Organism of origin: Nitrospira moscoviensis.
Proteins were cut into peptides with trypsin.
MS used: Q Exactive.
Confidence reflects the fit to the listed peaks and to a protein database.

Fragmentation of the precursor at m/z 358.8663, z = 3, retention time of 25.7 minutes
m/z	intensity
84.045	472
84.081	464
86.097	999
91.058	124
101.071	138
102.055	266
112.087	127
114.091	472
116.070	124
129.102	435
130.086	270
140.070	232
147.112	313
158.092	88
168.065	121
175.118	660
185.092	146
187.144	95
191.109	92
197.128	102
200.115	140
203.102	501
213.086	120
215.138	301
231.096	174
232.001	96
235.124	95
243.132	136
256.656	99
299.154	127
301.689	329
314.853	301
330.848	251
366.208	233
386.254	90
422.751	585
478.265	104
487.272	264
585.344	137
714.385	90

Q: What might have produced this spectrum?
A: {"TELESALRR": "99%"}

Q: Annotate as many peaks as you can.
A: [(84.045, "imm(E-H2O)"), (86.097, "imm(L/I)"), (102.055, "imm(E)"), (112.087, "imm(R-NH3)"), (158.092, "y1-NH3"), (175.118, "y1"), (203.102, "a2"), (213.086, "b2-H2O"), (215.138, "EL-CO internal"), (231.096, "b2"), (243.132, "EL internal"), (301.689, "y5^2+"), (366.208, "y6^2+"), (422.751, "y7^2+"), (478.265, "y8-H2O^2+"), (487.272, "y8^2+"), (585.344, "y5-NH3"), (714.385, "y6-NH3")]

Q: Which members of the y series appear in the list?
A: y1, y5, y6, y7 and y8.

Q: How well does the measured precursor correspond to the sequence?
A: Calculated m/z 358.8683 implies an error of -5.4 ppm.

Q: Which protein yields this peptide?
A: Beta sliding clamp (dnaN, A0A0K2G663), residues 270 to 278.

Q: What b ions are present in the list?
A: b2.